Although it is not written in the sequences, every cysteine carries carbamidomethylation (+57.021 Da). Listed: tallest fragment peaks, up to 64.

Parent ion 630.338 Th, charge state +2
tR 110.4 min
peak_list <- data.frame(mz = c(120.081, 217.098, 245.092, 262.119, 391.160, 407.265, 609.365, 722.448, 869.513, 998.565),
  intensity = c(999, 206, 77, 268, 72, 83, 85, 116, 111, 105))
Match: FNEFLTTFLK
Reliability: 99%
Modified residues: none; Matched intensity: 90%; Cleavages seen: 5 of 9; Precursor neutral mass: 1258.661 Da; Stretches of unproven order: F1-N2, F8-K10
Peak identities: y3+ 407.265 | y5+ 609.365 | y6+ 722.448 | y7+ 869.513 | y8+ 998.565 | b2+ 262.119 | b3+ 391.160 | b2-NH3+ 245.092 | imm. F 120.081

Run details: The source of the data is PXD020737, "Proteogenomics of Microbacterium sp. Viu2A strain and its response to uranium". The sample was taken from Microbacterium sp. Shotgun proteomics of the bacterium Microbacterium sp. Viu2A exposed to 10 µM uranyl nitrate versus an unexposed control. Cells were sampled 30 min, 4 h and 24 h after exposure, and proteins were identified against a database derived from the strain's complete genome. Protease used: trypsin. Instrument | Q Exactive HF.